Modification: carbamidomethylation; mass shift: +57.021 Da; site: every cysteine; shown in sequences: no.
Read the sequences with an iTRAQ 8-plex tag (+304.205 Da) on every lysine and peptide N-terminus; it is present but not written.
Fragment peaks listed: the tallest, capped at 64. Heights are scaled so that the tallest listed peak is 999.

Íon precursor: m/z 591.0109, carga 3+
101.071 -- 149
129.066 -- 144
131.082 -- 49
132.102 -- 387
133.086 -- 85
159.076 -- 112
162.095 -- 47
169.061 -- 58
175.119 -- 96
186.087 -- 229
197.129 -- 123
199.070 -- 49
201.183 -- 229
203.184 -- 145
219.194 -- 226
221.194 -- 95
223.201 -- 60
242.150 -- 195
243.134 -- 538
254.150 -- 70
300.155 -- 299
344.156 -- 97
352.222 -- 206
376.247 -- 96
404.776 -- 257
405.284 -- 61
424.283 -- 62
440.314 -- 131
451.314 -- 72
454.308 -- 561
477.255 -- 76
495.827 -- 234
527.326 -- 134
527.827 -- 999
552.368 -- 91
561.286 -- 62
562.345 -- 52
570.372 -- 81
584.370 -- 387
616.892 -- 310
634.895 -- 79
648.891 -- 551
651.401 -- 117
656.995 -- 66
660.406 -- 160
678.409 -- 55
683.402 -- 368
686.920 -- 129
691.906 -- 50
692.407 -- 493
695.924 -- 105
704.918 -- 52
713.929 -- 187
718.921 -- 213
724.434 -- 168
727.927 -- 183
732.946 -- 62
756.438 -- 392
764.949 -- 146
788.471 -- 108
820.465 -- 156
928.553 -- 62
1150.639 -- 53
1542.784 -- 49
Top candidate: AKVM[+15.9949]IESAGQL
How sure: 99%
Formula: C63[13C]14H135N19[15N]2O23S
Theoretical neutral mass: 1770.0171 Da
Error: -3.5 ppm
Cleavages seen: 10 of 10
Stretches of unproven order: none
Identified fragments: 101.071 -> imm Q, 129.066 -> int AG, 131.082 -> int SA-CO, 132.102 -> y1, 159.076 -> int SA, 186.087 -> int GQ, 242.150 -> y2-H2O, 243.134 -> y2-NH3, 300.155 -> y3-NH3, 344.156 -> int SAGQ, 376.247 -> b1, 404.776 -> b2^2, 405.284 -> b2^2 13C, 454.308 -> b3^2, 527.827 -> b4^2, 584.370 -> b5^2, 648.891 -> b6^2, 683.402 -> b7-H2O^2, 692.407 -> b7^2, 718.921 -> b8-H2O^2, 727.927 -> b8^2, 756.438 -> b9^2, 820.465 -> b10^2

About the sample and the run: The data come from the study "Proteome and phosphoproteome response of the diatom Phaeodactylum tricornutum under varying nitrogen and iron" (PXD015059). The sample derives from Phaeodactylum tricornutum. Data acquired on LTQ Orbitrap Velos.